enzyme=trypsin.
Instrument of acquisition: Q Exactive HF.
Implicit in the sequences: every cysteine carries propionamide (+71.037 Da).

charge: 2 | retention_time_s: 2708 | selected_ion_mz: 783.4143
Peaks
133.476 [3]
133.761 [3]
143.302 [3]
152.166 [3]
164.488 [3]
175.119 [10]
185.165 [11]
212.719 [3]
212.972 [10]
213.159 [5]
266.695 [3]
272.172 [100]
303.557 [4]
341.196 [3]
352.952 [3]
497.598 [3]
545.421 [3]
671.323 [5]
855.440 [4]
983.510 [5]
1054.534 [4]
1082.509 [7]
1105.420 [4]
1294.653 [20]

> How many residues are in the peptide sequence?
Its length is 15 residues.

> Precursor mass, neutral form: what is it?
Multiplying (m/z − 1.00728) by 2 gives a neutral mass of 1564.814 Da.

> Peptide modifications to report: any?
None.

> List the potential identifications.
IVGGNAAQLAHFDPR
Conf.: 99%

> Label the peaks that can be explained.
y2 = 272.172; b13 = 1294.653; a2 = 185.165; y1 = 175.119; b2 = 213.159; y5 = 671.323; y8 = 983.510; y9 = 1054.534; y7 = 855.440